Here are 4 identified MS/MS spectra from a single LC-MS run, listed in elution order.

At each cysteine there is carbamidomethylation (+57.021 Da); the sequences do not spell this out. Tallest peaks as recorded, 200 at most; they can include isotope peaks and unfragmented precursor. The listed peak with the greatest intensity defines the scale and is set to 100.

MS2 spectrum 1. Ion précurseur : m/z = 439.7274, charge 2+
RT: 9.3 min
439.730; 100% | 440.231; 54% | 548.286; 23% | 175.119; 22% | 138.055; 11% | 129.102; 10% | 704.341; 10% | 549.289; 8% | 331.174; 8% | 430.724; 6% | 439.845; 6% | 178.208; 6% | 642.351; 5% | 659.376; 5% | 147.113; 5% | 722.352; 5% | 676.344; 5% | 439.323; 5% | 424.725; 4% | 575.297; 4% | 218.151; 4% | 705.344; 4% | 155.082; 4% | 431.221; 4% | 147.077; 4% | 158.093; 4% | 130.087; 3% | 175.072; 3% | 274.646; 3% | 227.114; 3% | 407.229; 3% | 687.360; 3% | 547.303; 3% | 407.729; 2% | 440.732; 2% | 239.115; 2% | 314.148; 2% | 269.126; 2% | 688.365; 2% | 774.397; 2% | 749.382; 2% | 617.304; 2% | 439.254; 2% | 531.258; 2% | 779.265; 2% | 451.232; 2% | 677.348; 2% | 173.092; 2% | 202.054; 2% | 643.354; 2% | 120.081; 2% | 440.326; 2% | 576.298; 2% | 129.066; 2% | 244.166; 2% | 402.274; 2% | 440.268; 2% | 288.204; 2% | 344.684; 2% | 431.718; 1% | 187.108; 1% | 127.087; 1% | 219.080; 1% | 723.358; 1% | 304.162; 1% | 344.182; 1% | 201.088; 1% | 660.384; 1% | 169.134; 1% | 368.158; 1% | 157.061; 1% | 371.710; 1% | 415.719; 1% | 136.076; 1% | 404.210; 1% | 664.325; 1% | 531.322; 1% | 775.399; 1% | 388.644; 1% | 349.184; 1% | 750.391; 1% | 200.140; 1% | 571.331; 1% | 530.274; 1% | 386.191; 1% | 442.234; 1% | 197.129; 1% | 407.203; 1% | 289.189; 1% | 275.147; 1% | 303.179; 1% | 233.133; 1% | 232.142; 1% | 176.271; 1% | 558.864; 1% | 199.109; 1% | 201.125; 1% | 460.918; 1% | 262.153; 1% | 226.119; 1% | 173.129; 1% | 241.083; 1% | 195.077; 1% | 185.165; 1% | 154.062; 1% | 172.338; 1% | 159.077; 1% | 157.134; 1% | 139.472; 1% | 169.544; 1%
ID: SSRPFER
Assignment confidence: 95%
Mods: none | Formula: C37H59N13O12 | Explained intensity: 64% | Bonds covered: 5 of 6
Labelled peaks:
439.730,p(2+)
440.231,p(2+) M+1
548.286,y4
175.119,y1
704.341,b6
549.289,y4 M+1
331.174,b3
430.724,p-18(2+)
676.344,a6
575.297,b5
705.344,b6 M+1
147.077,a2
158.093,y1-17
175.072,b2
274.646,y4(2+)
687.360,y5-17
547.303,a5
440.732,p(2+) M+2
314.148,b3-17
688.365,y5-17 M+1
774.397,y6-17
531.258,y4-17
451.232,y3
677.348,a6 M+1
120.081,imm. F
576.298,b5 M+1
304.162,y2
344.182,y5-17(2+)
157.061,b2-18
775.399,y6-17 M+1
530.274,y4-18
275.147,y4(2+) M+1
303.179,a3

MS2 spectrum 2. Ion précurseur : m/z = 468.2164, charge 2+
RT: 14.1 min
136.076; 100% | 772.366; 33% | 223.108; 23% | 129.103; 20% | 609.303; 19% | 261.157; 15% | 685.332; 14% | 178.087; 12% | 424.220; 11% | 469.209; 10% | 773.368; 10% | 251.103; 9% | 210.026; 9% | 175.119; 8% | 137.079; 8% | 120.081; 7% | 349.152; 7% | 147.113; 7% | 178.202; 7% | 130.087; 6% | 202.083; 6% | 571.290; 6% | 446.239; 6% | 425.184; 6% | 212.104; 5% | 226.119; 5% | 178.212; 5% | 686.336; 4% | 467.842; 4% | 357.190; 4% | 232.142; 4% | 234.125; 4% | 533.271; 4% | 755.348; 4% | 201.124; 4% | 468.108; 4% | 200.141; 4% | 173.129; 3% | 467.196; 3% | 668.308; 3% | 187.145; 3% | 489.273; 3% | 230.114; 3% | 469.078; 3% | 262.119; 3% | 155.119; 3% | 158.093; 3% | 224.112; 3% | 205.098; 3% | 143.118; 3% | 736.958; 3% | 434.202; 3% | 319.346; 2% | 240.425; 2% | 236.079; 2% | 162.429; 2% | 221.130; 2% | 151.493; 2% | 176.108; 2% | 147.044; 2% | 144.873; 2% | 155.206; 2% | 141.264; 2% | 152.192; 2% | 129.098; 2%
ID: YSNFYNK
Assignment confidence: 99%
Mods: none | Formula: C44H58N10O13 | Explained intensity: 63% | Bonds covered: 6 of 6
Labelled peaks:
136.076,imm. Y
772.366,y6
223.108,a2
129.103,y1-18
261.157,y2
685.332,y5
424.220,y3
773.368,y6 M+1
251.103,b2
137.079,imm. Y M+1
120.081,imm. F
349.152,SNF internal
147.113,y1
130.087,y1-17
202.083,SN internal
571.290,y4
425.184,NFY internal
686.336,y5 M+1
234.125,NF-28 internal
668.308,y5-17
262.119,NF internal
224.112,a2 M+1

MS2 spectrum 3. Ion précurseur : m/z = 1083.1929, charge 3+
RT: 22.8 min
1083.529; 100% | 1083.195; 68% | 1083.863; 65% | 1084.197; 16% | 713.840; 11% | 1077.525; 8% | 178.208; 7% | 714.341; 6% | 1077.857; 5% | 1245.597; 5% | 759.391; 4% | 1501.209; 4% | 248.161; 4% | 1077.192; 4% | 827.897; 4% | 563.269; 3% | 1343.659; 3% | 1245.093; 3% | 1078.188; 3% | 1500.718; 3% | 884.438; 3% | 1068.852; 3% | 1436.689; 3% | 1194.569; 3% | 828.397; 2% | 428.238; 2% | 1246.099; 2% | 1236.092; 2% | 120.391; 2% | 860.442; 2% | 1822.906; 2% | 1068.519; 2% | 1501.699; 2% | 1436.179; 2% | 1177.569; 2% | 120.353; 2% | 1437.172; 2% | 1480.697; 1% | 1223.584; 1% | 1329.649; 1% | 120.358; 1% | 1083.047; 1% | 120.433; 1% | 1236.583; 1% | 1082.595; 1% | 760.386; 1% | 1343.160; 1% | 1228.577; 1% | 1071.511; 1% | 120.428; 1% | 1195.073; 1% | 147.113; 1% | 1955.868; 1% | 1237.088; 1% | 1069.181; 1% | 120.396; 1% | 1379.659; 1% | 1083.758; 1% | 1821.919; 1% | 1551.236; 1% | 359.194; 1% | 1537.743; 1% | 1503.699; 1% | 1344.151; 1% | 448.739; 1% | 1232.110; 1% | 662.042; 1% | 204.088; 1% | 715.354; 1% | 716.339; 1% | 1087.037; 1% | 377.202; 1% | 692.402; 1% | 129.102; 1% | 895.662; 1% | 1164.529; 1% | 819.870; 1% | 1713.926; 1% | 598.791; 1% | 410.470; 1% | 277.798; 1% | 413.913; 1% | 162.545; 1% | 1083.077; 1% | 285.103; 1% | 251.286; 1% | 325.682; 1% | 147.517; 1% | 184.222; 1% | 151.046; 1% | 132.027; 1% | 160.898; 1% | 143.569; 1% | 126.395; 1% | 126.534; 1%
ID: RRDQPLEQSNSDVEITTTTSETPVGEETK
Assignment confidence: 90%
Mods: none | Formula: C132H219N39O56 | Explained intensity: 85% | Bonds covered: 12 of 28
Labelled peaks:
1083.529,p(3+) M+1
1083.195,p(3+)
1083.863,p(3+) M+2
1084.197,p(3+) M+3
713.840,b12(2+)
1077.525,p-18(3+) M+1
714.341,b12(2+) M+1
1077.857,p-18(3+) M+2
1245.597,b22(2+) M+1
759.391,y7
1501.209,b27(2+) M+1
248.161,y2
1077.192,p-18(3+)
827.897,b14(2+)
563.269,y5
1343.659,b24(2+) M+1
1245.093,b22(2+)
1078.188,p-18(3+) M+3
1500.718,b27(2+)
884.438,b15(2+)
1436.689,b26(2+) M+1
1194.569,b21(2+)
828.397,b14(2+) M+1
428.238,b3
1246.099,b22(2+) M+2
1236.092,b22-18(2+)
860.442,y8
1501.699,b27(2+) M+2
1436.179,b26(2+)
1177.569,y11
1480.697,y14
1236.583,b22-18(2+) M+1
1343.160,b24(2+)
1195.073,b21(2+) M+1
147.113,y1
1237.088,b22-18(2+) M+2
1379.659,y13
1821.919,y17
1551.236,b28(2+)
359.194,y3-18
1537.743,y28-17(2+)
1344.151,b24(2+) M+2
377.202,y3
129.102,y1-18

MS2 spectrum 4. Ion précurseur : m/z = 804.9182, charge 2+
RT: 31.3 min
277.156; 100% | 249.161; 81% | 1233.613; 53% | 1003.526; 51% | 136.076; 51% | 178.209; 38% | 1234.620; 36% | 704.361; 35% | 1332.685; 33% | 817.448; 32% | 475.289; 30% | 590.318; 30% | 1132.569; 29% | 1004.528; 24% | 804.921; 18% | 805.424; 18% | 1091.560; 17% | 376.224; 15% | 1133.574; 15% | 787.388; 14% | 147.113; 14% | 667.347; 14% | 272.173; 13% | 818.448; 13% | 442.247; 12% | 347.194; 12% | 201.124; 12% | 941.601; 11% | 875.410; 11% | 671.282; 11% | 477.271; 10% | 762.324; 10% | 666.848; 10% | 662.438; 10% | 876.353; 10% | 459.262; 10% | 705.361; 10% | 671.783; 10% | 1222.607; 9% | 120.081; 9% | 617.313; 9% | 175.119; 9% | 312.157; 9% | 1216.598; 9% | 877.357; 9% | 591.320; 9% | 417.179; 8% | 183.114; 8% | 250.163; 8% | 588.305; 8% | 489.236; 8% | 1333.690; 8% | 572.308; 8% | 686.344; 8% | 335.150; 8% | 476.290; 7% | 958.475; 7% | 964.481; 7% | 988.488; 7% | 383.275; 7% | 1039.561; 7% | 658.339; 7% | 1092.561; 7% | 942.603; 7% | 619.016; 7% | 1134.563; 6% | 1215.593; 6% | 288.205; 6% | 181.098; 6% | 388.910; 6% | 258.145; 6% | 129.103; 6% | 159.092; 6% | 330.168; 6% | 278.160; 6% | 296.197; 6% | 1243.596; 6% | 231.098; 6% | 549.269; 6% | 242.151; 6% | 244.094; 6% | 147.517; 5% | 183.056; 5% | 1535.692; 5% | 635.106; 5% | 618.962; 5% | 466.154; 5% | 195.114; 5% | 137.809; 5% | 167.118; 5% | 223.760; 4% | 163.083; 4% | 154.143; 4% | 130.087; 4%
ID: YLVTEWLNDKAEK
Assignment confidence: 99%
Mods: none | Formula: C74H113N17O23 | Explained intensity: 69% | Bonds covered: 11 of 12
Labelled peaks:
277.156,b2
249.161,a2
1233.613,y10
1003.526,y8
136.076,imm. Y
1234.620,y10 M+1
704.361,y6
1332.685,y11
817.448,y7
475.289,y4
590.318,y5
1132.569,y9
1004.528,y8 M+1
804.921,p(2+)
805.424,p(2+) M+1
376.224,b3
1133.574,y9 M+1
147.113,y1
667.347,b11(2+)
818.448,y7 M+1
347.194,y3
201.124,VT internal
477.271,b4
666.848,y11(2+)
459.262,b4-18
705.361,y6 M+1
617.313,y10(2+)
1216.598,y10-17
591.320,y5 M+1
417.179,TEW internal
183.114,VT-18 internal
250.163,a2 M+1
588.305,b5-18
1333.690,y11 M+1
572.308,y5-18
686.344,y6-18
476.290,y4 M+1
658.339,b11-18(2+)
258.145,y2-18
129.103,y1-18
159.092,imm. W
330.168,y3-17
278.160,b2 M+1
231.098,TE internal
130.087,y1-17

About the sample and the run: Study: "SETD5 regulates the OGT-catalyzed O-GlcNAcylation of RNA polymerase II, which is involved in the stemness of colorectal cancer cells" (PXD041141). The sample derives from Homo sapiens. The study asks how SETD5 drives stemness of colorectal cancer cells and whether it mediates OGT-catalyzed O-GlcNAcylation of RNA polymerase II. For mass spectrometry, Flag-tagged SETD5 was expressed in HEK293T cells together with OGT under OGA inhibitor (Thiamet-G) treatment, immunoprecipitated, and gel-digested to map its O-GlcNAcylation sites. Anti-FLAG immunoprecipitation of SETD5, SDS-PAGE band excision, in-gel tryptic digestion; nanoLC C18 on an Orbitrap Fusion Lumos with HCD and oxonium-ion-triggered EThcD, data-dependent acquisition. The sample: material: cells; genotype: overexpression of Flag-tagged SETD5 and OGT; treatment: Thiamet-G (OGA inhibitor); extract: anti-FLAG immunoprecipitation, SETD5 gel band in-gel tryptic digest. Digestion of the proteins employed trypsin. Spectra were acquired by HCD fragmentation; the instrument was Orbitrap Fusion Lumos.